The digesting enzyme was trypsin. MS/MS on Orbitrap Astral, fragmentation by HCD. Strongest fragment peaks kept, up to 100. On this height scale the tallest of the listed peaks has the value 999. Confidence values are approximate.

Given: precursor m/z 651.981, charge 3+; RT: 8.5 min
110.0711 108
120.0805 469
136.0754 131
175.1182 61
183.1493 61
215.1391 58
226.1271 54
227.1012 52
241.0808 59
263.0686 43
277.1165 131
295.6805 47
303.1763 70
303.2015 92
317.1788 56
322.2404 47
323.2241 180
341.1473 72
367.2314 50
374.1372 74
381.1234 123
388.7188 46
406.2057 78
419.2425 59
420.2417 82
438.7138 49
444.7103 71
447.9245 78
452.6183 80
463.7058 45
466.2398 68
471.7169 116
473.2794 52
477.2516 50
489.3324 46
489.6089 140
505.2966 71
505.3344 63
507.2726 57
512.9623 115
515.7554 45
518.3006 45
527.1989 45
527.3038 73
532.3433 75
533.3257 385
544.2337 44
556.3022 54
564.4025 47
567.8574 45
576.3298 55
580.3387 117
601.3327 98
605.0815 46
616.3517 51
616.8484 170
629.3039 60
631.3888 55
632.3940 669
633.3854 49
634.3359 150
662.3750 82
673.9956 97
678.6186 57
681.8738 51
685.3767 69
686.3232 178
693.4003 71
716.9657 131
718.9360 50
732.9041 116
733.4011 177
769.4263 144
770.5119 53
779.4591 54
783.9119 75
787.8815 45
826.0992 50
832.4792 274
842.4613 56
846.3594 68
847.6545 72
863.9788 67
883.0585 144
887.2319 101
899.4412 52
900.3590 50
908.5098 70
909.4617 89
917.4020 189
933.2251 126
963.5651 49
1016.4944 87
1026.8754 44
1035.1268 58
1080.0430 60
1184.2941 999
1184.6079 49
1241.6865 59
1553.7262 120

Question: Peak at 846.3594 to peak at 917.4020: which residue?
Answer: The spacing of 71.0426 matches alanine (A), whose residue mass is 71.0371.

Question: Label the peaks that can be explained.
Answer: y1 +R 175.1182, y2 +Q 303.1763, y3 +Y 466.2398, y4 +Y 629.3039, y5 +G 686.3232, y6 +C(+57.02) 846.3594, y7 +A 917.4020, b1 +(+304.21)-D 420.2417, b2 +L 533.3257, b3 +V 632.3940, b4 +F 779.4591, b5 +E 908.5098, y7-NH3 900.3590, a2 505.3344, internal-C(+57.02)GY 381.1234, Imm-F 120.0805, Imm-Y 136.0754

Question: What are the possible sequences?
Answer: (+304.21)-DLVFEEAC(+57.02)GYYQR
Conf.: 99%